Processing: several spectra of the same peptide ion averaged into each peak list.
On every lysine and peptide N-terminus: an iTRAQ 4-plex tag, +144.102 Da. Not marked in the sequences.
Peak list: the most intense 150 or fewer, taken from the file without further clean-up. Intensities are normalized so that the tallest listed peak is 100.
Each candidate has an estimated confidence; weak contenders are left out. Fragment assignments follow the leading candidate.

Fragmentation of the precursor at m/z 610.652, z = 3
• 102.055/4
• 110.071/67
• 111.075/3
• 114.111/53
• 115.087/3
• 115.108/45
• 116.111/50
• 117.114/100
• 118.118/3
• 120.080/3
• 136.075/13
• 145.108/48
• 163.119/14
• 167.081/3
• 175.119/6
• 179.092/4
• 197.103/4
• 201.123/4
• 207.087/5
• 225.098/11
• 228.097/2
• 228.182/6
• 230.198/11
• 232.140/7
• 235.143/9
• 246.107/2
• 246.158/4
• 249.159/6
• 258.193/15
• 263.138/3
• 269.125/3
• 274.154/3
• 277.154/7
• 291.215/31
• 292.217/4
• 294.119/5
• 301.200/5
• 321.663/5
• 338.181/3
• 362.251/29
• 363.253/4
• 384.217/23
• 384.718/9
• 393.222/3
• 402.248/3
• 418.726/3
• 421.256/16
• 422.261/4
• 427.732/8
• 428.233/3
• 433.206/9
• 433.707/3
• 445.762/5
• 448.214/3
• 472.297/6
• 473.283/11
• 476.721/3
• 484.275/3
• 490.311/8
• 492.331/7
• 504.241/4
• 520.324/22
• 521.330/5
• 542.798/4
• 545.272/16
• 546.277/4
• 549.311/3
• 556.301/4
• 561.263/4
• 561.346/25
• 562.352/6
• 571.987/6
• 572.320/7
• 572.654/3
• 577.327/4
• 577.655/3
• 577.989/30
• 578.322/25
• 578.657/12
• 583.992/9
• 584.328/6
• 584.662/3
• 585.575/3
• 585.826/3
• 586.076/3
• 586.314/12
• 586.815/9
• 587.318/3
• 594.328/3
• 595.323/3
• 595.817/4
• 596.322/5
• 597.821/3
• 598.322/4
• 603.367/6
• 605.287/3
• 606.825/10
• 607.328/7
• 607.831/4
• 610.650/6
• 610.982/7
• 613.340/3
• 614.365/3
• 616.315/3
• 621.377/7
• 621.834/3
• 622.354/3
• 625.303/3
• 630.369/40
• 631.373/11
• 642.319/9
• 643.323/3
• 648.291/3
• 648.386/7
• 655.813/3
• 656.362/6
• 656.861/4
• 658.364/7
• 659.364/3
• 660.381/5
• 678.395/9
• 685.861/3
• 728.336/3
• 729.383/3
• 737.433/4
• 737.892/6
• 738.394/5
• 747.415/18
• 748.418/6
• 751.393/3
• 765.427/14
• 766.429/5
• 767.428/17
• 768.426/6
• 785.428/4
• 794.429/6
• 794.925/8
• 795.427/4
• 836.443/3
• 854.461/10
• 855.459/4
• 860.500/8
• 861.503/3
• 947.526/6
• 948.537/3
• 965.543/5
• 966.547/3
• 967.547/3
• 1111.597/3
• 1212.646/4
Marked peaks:
110.071 imm. H
111.075 imm. H M+1
114.111 tag reporter
115.108 tag reporter
116.111 tag reporter
117.114 tag reporter
118.118 tag reporter M+1
136.075 imm. Y
145.108 whole tag
197.103 internal-SH-CO
201.123 internal-VT
207.087 internal-SH-H2O
225.098 internal-SH
228.097 internal-TGS-H2O
230.198 a1
235.143 internal-YV-CO
246.107 internal-TGS
258.193 b1
263.138 internal-YV
291.215 y1
292.217 y1 M+1
338.181 internal-LSH
362.251 y2
363.253 y2 M+1
384.217 y6-H3PO4 2+
384.718 y6-H3PO4 2+ M+1
421.256 b2
422.261 b2 M+1
427.732 y7-H3PO4 2+
428.233 y7-H3PO4 2+ M+1
433.206 y6 2+
433.707 y6 2+ M+1
472.297 y3-H2O
473.283 y3-NH3
476.721 y7 2+
484.275 y8-H3PO4 2+
490.311 y3
492.331 a3
520.324 b3
521.330 b3 M+1
542.798 b9-H2O 2+
556.301 y10-H3PO4 2+
561.346 y4
562.352 y4 M+1
577.989 precursor-H3PO4 3+
578.322 precursor-H3PO4 3+ M+1
578.657 precursor-H3PO4 3+ M+2
586.314 b10-H3PO4 2+
586.815 b10-H3PO4 2+ M+1
587.318 b10-H3PO4 2+ M+2
603.367 b4-H2O
605.287 y10 2+
606.825 y11-H3PO4 2+
607.328 y11-H3PO4 2+ M+1
607.831 y11-H3PO4 2+ M+2
610.650 precursor 3+
610.982 precursor 3+ M+1
621.377 b4
621.834 b11-H3PO4 2+
630.369 y5-H3PO4
631.373 y5-H3PO4 M+1
655.813 y11 2+
656.362 y12-H3PO4 2+
656.861 y12-H3PO4 2+ M+1
660.381 b5-H2O
678.395 b5
685.861 b12-H3PO4 2+
728.336 y5
737.433 a6
737.892 y13-H3PO4 2+
738.394 y13-H3PO4 2+ M+1
747.415 b6-H2O
748.418 b6-H2O M+1
765.427 b6
766.429 b6 M+1
767.428 y6-H3PO4
768.426 y6-H3PO4 M+1
854.461 y7-H3PO4
855.459 y7-H3PO4 M+1
860.500 b7-H2O
861.503 b7-H2O M+1
947.526 b8-H2O
948.537 b8-H2O M+1
965.543 b8
966.547 b8 M+1
967.547 y8-H3PO4
1111.597 y10-H3PO4
1212.646 y11-H3PO4
Rank 1: IYVTGSLSHS[Phospho]AQAK (prob. 95%)
Modified residues: phosphorylation on S10 | Formula: C72[13C]6H129N20[15N]2O26P | Theoretical neutral mass: 1828.9328 Da | Matched intensity: 79% | Protein's organism: Mus musculus

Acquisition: The sample was taken from Mus musculus. The technique used to fragment the peptides was HCD.